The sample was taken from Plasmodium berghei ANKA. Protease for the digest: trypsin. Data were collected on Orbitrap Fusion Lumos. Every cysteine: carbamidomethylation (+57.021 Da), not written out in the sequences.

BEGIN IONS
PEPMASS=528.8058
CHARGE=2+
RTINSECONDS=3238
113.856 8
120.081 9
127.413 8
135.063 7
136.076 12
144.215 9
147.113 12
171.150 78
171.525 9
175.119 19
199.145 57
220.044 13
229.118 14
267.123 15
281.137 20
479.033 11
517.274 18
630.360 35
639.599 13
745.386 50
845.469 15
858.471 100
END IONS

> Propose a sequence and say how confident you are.
1. VVLDIENVR, secure, 99%

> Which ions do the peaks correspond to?
171.150,a2
175.119,y1
199.145,b2
229.118,internal LD
517.274,y4
630.360,y5
745.386,y6
858.471,y7

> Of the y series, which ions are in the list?
y1, y4, y5, y6 and y7.

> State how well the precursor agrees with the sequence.
The m/z should be 528.8060 in theory, so the error is -0.4 ppm.